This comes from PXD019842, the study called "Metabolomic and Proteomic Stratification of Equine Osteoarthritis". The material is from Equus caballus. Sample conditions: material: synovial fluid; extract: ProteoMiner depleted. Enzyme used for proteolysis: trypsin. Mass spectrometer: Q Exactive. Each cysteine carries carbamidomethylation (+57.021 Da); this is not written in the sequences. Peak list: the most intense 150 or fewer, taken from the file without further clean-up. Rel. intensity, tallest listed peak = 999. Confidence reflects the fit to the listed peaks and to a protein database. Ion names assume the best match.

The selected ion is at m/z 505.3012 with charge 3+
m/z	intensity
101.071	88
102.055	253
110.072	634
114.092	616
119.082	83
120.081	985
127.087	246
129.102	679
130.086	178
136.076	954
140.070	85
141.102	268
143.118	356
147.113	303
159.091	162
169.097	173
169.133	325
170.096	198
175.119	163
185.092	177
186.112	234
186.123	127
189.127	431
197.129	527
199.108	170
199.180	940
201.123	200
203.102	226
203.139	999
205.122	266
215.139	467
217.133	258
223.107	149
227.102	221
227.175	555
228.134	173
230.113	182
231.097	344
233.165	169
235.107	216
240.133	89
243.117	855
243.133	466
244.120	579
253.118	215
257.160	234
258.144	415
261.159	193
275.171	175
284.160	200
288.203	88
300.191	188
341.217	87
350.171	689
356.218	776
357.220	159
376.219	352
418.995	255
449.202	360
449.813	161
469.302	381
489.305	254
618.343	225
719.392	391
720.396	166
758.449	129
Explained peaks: 147.11 [y1] | 275.17 [y2] | 376.22 [y3] | 489.31 [y4] | 618.34 [y5] | 719.39 [y6] | 227.18 [b2] | 356.22 [b3] | 469.30 [b4] | 129.10 [y1-H2O] | 130.09 [y1-NH3] | 257.16 [y2-H2O] | 258.14 [y2-NH3] | 199.18 [a2] | 341.22 [internal LLN] | 101.07 [immonium Q] | 102.06 [immonium E] | 357.22 [b3 isotope] | 720.40 [y6 isotope]
Sequences that fit:
1. IIELLNVTELTQK (almost certain)
Chemical formula: C68H120N16O22 | Monoisotopic mass: 1512.8763 Da | Error: +3.6 ppm | Explained intensity: 30% | Bonds covered: 9 of 12 | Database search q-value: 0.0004 | Measured neutral mass: 1512.882 Da | Order not fixed by the main ion series: L5-V7